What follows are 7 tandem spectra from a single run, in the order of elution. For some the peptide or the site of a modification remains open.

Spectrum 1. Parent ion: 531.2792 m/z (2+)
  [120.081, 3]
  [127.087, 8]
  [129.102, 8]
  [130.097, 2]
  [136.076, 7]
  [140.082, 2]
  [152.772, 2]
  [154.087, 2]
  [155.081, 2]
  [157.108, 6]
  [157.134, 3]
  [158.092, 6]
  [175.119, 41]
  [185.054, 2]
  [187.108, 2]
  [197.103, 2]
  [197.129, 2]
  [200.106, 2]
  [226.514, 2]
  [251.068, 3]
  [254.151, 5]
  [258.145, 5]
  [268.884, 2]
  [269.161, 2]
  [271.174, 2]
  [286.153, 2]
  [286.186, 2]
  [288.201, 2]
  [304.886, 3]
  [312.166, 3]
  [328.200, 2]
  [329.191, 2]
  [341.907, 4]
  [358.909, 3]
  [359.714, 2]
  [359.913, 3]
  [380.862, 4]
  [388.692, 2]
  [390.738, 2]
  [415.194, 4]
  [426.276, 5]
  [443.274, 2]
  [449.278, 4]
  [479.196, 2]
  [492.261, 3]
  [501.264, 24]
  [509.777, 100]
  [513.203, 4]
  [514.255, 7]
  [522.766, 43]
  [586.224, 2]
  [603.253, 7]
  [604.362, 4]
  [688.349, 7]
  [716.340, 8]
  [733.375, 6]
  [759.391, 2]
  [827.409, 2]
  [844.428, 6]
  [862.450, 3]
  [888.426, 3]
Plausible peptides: unknown

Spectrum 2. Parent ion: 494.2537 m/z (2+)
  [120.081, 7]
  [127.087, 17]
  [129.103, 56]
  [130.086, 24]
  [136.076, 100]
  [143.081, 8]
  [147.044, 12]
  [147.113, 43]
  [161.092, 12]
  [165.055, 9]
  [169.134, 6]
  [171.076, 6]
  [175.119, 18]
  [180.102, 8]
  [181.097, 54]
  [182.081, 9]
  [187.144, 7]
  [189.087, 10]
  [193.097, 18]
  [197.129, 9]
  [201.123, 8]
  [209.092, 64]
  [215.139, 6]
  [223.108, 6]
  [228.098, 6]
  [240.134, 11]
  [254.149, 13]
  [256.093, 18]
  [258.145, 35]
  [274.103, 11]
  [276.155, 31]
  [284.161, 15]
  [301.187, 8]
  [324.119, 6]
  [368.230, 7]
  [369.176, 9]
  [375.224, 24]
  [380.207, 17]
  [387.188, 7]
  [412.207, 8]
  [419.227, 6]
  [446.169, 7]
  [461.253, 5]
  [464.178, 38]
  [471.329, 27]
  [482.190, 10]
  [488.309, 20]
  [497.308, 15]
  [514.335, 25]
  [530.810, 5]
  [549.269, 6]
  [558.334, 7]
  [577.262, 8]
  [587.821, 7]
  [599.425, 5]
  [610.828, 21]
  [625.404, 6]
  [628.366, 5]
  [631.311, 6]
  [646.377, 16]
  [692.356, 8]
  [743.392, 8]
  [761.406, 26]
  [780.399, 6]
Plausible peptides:
* EPDGTLVEK	98%
Bonds covered: 6 of 8
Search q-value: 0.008
Assignments: y(1)-H2O (129.103) | y(1)-NH3 (130.086) | y(1) (147.113) | b(2)-H2O (209.092) | internal-DGT-H2O (256.093) | y(2)-H2O (258.145) | internal-DGT (274.103) | y(2) (276.155) | b(3)-H2O (324.119) | y(3) (375.224) | internal-DGTL (387.188) | b(5)-H2O (482.190) | y(4) (488.309) | y(6)-H2O (628.366) | y(6) (646.377) | y(7)-H2O (743.392) | y(7) (761.406)

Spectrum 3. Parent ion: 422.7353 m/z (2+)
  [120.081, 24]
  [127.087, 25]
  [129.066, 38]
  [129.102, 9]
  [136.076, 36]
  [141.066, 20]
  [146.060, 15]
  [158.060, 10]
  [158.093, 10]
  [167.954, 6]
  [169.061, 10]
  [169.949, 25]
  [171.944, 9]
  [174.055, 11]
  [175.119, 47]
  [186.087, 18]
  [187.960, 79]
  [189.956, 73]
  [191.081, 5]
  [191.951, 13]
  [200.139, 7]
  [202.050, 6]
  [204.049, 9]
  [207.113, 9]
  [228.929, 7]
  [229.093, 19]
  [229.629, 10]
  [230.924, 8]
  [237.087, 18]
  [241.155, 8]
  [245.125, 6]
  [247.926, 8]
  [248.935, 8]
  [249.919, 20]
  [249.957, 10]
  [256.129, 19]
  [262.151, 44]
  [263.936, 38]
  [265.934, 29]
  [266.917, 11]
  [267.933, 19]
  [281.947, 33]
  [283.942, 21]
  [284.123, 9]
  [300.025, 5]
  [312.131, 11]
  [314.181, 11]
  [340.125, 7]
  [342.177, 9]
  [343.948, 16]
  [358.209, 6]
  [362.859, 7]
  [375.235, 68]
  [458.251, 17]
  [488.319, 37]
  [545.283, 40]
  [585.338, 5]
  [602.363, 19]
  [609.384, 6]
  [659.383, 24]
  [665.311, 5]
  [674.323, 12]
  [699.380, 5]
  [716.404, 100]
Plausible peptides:
* GAGGNILSR	98%
Bonds covered: 7 of 8
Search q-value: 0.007
Assignments: b(2) (129.066) | a(3) (158.093) | y(1) (175.119) | b(3) (186.087) | internal-GGN (229.093) | y(2)-NH3 (245.125) | y(2) (262.151) | b(5)-NH3 (340.125) | internal-GGNI (342.177) | y(3)-NH3 (358.209) | y(3) (375.235) | y(4) (488.319) | y(5)-NH3 (585.338) | y(5) (602.363) | y(6) (659.383) | y(7)-NH3 (699.380) | y(7) (716.404)

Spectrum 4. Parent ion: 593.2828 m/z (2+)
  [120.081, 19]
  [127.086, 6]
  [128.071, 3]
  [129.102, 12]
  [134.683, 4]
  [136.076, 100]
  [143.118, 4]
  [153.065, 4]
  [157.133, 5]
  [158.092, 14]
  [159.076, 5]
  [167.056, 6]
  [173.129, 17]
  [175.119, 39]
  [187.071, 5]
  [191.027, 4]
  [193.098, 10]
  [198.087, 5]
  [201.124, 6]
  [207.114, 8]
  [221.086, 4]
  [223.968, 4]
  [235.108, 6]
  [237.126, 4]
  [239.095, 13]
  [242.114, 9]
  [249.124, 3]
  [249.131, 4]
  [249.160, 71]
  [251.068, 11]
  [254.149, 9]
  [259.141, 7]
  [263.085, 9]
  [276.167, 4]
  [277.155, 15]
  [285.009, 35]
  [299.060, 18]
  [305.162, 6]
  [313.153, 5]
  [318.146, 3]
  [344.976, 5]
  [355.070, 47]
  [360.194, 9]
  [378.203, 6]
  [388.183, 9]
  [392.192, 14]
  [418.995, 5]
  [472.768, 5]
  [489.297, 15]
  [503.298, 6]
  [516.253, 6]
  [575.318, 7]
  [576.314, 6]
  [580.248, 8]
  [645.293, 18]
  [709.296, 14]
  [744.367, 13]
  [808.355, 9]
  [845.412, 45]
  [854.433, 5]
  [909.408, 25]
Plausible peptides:
* YITVENSM(+15.99)GR	55%
Assignments: imm Y (136.076) | y(1)-NH3 (158.092) | internal-TV-CO (173.129) | y(1) (175.119) | internal-TV (201.124) | a(2) (249.160) | b(2)-H2O (259.141) | b(2) (277.155) | b(3)-H2O (360.194) | b(3) (378.203) | y(5)-CH4SO (516.253) | y(5) (580.248) | y(6)-CH4SO (645.293) | y(6) (709.296) | y(7)-CH4SO (744.367) | y(7) (808.355) | y(8)-CH4SO (845.412) | y(8) (909.408)

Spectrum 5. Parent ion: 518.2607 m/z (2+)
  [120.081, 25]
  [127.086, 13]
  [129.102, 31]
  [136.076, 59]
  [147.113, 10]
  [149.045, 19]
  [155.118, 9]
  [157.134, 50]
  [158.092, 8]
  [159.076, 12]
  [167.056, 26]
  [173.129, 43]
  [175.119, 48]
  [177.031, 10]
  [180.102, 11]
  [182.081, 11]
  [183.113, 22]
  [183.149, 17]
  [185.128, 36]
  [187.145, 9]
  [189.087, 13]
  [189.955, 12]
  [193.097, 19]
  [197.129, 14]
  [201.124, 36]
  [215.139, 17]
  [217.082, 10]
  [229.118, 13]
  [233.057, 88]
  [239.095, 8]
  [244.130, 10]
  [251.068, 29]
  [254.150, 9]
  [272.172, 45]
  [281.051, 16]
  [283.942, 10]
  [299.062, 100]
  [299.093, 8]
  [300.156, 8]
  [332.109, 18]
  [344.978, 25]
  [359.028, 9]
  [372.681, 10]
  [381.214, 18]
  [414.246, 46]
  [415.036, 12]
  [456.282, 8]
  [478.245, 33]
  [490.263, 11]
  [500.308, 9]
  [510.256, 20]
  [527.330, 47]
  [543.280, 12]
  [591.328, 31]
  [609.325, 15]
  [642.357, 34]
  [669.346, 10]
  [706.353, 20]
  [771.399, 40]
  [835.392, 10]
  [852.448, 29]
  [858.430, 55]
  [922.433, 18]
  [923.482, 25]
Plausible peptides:
* LSEDLGVM(+15.99)R	95%
Bonds covered: 6 of 8
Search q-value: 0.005
Assignments: y(1)-NH3 (158.092) | a(2) (173.129) | y(1) (175.119) | b(2)-H2O (183.113) | b(2) (201.124) | y(4)-CH4SO (414.246) | y(4) (478.245) | y(5)-CH4SO (527.330) | y(5) (591.328) | y(6)-CH4SO (642.357) | y(6) (706.353) | y(7)-CH4SO (771.399) | y(7) (835.392) | y(8)-CH4SO (858.430) | y(8) (922.433)
Likely interfering peptide: IASGVVEAYK (2+), giving y(1) (147.113) | b(2) (185.128) | y(3) (381.214) | y(4) (510.256) | y(5) (609.325) | y(8) (852.448) | y(9) (923.482)

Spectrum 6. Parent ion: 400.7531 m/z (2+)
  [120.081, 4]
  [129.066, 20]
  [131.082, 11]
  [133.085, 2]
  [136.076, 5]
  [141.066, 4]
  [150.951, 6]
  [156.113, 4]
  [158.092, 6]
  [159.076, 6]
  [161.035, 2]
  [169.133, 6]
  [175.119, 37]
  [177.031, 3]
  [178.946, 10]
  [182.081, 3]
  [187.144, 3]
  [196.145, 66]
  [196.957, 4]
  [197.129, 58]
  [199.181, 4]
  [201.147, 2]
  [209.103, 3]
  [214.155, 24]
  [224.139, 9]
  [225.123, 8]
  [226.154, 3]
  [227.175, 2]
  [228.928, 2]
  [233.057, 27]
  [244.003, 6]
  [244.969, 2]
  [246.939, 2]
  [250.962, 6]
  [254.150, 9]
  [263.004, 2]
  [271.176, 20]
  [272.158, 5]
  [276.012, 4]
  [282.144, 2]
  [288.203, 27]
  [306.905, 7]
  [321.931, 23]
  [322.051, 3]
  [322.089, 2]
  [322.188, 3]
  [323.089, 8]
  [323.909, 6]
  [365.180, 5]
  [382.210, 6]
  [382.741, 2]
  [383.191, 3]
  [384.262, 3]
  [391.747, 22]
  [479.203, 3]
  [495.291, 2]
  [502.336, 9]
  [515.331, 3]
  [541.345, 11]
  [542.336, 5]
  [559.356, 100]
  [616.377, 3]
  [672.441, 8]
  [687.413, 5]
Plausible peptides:
* QIGTLLR	60%
* QIGTIIR	30%
I/L variants: identical fragment masses.
Assignments, taking the likeliest candidate: internal-GT-CO (131.082) | internal-GT-H2O (141.066) | y(1)-NH3 (158.092) | internal-GT (159.076) | y(1) (175.119) | internal-LL-CO (199.181) | a(2) (214.155) | b(2)-H2O (224.139) | b(2)-NH3 (225.123) | internal-LL (227.175) | internal-IGT-H2O (254.150) | a(3) (271.176) | internal-IGT (272.158) | b(3)-NH3 (282.144) | y(2) (288.203) | b(4)-H2O (382.210) | b(4)-NH3 (383.191) | y(3)-NH3 (384.262) | precursor-H2O^2 (391.747) | b(5)-H2O (495.291) | y(4) (502.336) | y(5)-H2O (541.345) | y(5) (559.356) | y(6) (672.441)

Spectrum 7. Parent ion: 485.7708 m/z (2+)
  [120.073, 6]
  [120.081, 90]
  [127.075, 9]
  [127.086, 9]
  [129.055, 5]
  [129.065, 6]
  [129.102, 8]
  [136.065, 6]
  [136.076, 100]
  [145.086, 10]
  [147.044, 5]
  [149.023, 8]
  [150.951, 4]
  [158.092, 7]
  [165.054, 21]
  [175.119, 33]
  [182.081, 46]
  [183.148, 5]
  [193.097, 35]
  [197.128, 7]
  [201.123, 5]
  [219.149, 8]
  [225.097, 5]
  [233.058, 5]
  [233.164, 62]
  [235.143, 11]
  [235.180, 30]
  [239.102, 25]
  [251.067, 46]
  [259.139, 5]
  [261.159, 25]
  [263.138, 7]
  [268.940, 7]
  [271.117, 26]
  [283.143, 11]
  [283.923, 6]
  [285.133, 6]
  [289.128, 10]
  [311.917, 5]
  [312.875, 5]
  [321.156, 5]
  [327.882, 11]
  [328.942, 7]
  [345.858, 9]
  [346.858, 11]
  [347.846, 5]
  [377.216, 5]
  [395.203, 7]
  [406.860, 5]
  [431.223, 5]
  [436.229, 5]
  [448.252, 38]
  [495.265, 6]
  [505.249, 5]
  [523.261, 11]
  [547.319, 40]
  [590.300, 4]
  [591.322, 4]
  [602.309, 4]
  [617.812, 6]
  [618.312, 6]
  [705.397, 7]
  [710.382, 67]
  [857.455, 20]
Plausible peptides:
* LFYVATTR	98%
Bonds covered: 6 of 7
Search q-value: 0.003
Assignments: imm F (120.081) | imm Y (136.076) | y(1)-NH3 (158.092) | y(1) (175.119) | a(2) (233.164) | internal-YV-CO (235.143) | y(2)-NH3 (259.139) | b(2) (261.159) | internal-YV (263.138) | y(3) (377.216) | y(4)-NH3 (431.223) | y(4) (448.252) | y(5) (547.319) | y(6) (710.382) | y(7) (857.455)

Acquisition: The study examines the function and protein binding partners of the bacterial sulfonolipid IOR-1A, an inhibitor of rosette formation in the choanoflagellate Salpingoeca rosetta. Synthetic photoaffinity IOR probes were applied to live cells or lysates of S. rosetta and of the bacteria Algoriphagus machipongonensis and Echinicola pacifica. After UV crosslinking, probe-bound proteins were enriched and identified by chemical proteomics. Photoaffinity probe (7.5 µM) labelling with UV crosslinking, then click chemistry to biotin-TAMRA. Streptavidin enrichment with on-bead trypsin/Lys-C digestion, or in-gel digestion. Nano-LC on a 50 cm C18 column, DDA on Q Exactive Plus/HF. Proteins were digested with trypsin.